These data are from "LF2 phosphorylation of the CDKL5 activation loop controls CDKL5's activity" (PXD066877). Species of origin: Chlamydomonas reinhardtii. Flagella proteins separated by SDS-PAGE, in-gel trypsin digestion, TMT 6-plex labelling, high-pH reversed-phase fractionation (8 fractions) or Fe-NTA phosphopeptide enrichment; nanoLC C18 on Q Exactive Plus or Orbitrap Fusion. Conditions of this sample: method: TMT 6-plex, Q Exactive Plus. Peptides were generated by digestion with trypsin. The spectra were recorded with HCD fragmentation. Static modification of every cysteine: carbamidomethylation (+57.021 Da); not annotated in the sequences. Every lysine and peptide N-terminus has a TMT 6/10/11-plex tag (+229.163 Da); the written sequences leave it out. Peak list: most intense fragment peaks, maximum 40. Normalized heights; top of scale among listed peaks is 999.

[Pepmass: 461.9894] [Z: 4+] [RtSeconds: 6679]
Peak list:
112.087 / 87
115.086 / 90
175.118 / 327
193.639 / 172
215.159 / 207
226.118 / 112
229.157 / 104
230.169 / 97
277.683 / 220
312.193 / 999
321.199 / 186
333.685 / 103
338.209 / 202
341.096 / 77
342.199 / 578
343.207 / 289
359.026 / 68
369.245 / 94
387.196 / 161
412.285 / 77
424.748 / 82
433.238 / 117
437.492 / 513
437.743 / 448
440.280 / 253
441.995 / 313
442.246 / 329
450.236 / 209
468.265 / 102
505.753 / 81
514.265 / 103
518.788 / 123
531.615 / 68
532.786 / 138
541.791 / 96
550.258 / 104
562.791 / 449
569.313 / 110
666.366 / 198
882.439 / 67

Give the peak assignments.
{"175.118": "y1+", "343.207": "y3+", "342.199": "y6++", "450.236": "y8++", "514.265": "y9++", "562.791": "y10++", "193.639": "b1++", "229.157": "b2++", "277.683": "b3++", "569.313": "y5-NH3+", "666.366": "y6-NH3+", "333.685": "y6-NH3++", "882.439": "y8-NH3+", "505.753": "y9-NH3++", "440.280": "b2-NH3+", "312.193": "b4-H3PO4++", "424.748": "b6-H3PO4++", "468.265": "b7-H3PO4++", "532.786": "b8-H3PO4++", "437.492": "parent-H3PO4++++", "226.118": "PQ internal", "112.087": "imm. R-NH3", "230.169": "cleaved tag", "437.743": "parent-H3PO4++++ isotope"}

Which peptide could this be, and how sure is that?
1) RAPS(ph)PQSEPSRPAR | 99%